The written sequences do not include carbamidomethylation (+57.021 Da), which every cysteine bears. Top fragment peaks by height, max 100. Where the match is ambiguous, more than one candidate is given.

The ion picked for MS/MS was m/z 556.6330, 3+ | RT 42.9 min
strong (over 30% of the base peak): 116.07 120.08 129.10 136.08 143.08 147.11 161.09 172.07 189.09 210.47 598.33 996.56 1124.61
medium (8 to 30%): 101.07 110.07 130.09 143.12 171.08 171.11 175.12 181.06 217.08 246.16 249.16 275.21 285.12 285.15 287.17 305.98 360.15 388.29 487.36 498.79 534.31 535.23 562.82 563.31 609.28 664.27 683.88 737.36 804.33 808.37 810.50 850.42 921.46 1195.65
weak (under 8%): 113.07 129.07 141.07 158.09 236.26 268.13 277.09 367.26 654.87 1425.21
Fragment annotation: 147.11 y1 +K | 275.21 y2 +K | 388.29 y3 +L | 487.36 y4 +V | 810.50 y6 +WH | 996.56 y8 +GE | 498.79 y8++ | 534.31 y9++ +A | 1124.61 y10 +G | 562.82 y10++ | 1195.65 y11 +A | 598.33 y11++ | 654.87 y12++ +L | 189.09 b2 +ST | 360.15 b4 +NG | 129.10 y1-H2O | 130.09 y1-NH3 | 171.08 b2-H2O | 285.12 b3-H2O | 161.09 a2 | 285.15 int(NGL) | 110.07 immonium H
Leading candidate: STNGLAGAGEWHVLKK
Match probability: 99%
Modified residues: none
Chemical formula: C74H118N22O22
Calculated monoisotopic mass: 1666.8791 Da
Precursor mass error: -1.2 ppm
Intensity explained: 50%
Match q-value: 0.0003
From protein: Methyltransferase, type 11 family (CD630_18920, Q187K3)

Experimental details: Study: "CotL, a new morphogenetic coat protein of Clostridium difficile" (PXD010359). This one is from Clostridioides difficile 630. Protease: trypsin. Instrument: Q Exactive HF, HCD.